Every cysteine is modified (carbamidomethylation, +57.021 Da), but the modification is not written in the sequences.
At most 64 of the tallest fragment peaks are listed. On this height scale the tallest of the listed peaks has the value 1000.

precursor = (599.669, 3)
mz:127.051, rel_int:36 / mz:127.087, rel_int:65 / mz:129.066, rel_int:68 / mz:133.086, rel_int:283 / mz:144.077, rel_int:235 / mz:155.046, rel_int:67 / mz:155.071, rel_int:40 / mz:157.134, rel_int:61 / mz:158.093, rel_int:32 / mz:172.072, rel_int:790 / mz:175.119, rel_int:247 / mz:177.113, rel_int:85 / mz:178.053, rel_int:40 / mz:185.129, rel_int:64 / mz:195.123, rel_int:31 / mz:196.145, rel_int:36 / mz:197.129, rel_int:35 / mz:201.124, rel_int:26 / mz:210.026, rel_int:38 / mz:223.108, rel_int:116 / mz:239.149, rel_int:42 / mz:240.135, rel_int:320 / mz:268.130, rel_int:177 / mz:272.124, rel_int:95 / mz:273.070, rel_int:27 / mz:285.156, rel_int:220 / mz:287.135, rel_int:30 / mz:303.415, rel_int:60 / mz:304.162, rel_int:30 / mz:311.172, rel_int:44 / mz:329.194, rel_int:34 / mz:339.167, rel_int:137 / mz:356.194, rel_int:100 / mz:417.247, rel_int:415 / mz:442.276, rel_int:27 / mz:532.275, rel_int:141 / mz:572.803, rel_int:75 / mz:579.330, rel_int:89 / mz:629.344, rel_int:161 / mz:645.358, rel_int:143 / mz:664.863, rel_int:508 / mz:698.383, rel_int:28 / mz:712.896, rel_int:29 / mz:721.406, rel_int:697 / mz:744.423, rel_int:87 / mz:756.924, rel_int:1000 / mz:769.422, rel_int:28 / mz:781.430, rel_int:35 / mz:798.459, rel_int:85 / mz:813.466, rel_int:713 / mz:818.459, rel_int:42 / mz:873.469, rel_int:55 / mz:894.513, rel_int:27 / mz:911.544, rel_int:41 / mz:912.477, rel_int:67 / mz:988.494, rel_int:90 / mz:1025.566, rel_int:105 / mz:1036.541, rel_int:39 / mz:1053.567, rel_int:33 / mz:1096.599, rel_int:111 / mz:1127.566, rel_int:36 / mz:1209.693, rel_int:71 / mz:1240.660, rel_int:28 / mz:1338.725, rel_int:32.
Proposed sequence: (+43.01)-QIALALRDEVLDLER - 0.85
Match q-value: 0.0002
From protein: 5-methyltetrahydropteroyltriglutamate--homocysteine methyltransferase (metE, A0A0S4KPR4)
Species: Candidatus Nitrospira
Observed mass: 1795.985 Da
Ion assignments:
mz:127.051, rel_int:36, ion:none / mz:127.087, rel_int:65, ion:none / mz:129.066, rel_int:68, ion:none / mz:133.086, rel_int:283, ion:none / mz:144.077, rel_int:235, ion:a1 / mz:155.046, rel_int:67, ion:none / mz:155.071, rel_int:40, ion:none / mz:157.134, rel_int:61, ion:int(IA-CO) / mz:158.093, rel_int:32, ion:y1-NH3 / mz:172.072, rel_int:790, ion:b1 / mz:175.119, rel_int:247, ion:y1 / mz:177.113, rel_int:85, ion:none / mz:178.053, rel_int:40, ion:none / mz:185.129, rel_int:64, ion:int(IA) / mz:195.123, rel_int:31, ion:none / mz:196.145, rel_int:36, ion:none / mz:197.129, rel_int:35, ion:none / mz:201.124, rel_int:26, ion:none / mz:210.026, rel_int:38, ion:none / mz:223.108, rel_int:116, ion:none / mz:239.149, rel_int:42, ion:none / mz:240.135, rel_int:320, ion:none / mz:268.130, rel_int:177, ion:b2-NH3 / mz:272.124, rel_int:95, ion:none / mz:273.070, rel_int:27, ion:none / mz:285.156, rel_int:220, ion:b2 / mz:287.135, rel_int:30, ion:y2-NH3 / mz:303.415, rel_int:60, ion:none / mz:304.162, rel_int:30, ion:y2 / mz:311.172, rel_int:44, ion:none / mz:329.194, rel_int:34, ion:none / mz:339.167, rel_int:137, ion:b3-NH3 / mz:356.194, rel_int:100, ion:b3 / mz:417.247, rel_int:415, ion:y3 / mz:442.276, rel_int:27, ion:none / mz:532.275, rel_int:141, ion:y4 / mz:572.803, rel_int:75, ion:y9++ / mz:579.330, rel_int:89, ion:none / mz:629.344, rel_int:161, ion:y10++ / mz:645.358, rel_int:143, ion:y5 / mz:664.863, rel_int:508, ion:y11++ / mz:698.383, rel_int:28, ion:none / mz:712.896, rel_int:29, ion:y12-NH3++ / mz:721.406, rel_int:697, ion:y12++ / mz:744.423, rel_int:87, ion:y6 / mz:756.924, rel_int:1000, ion:y13++ / mz:769.422, rel_int:28, ion:none / mz:781.430, rel_int:35, ion:none / mz:798.459, rel_int:85, ion:none / mz:813.466, rel_int:713, ion:y14++ / mz:818.459, rel_int:42, ion:none / mz:873.469, rel_int:55, ion:y7 / mz:894.513, rel_int:27, ion:none / mz:911.544, rel_int:41, ion:none / mz:912.477, rel_int:67, ion:none / mz:988.494, rel_int:90, ion:y8 / mz:1025.566, rel_int:105, ion:none / mz:1036.541, rel_int:39, ion:b9-NH3 / mz:1053.567, rel_int:33, ion:b9 / mz:1096.599, rel_int:111, ion:none / mz:1127.566, rel_int:36, ion:y9-NH3 / mz:1209.693, rel_int:71, ion:none / mz:1240.660, rel_int:28, ion:y10-NH3 / mz:1338.725, rel_int:32, ion:none.

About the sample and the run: Derived from Candidatus Nitrospira inopinata. Proteins were cut into peptides with trypsin. Instrument: Q Exactive HF; fragmentation: HCD.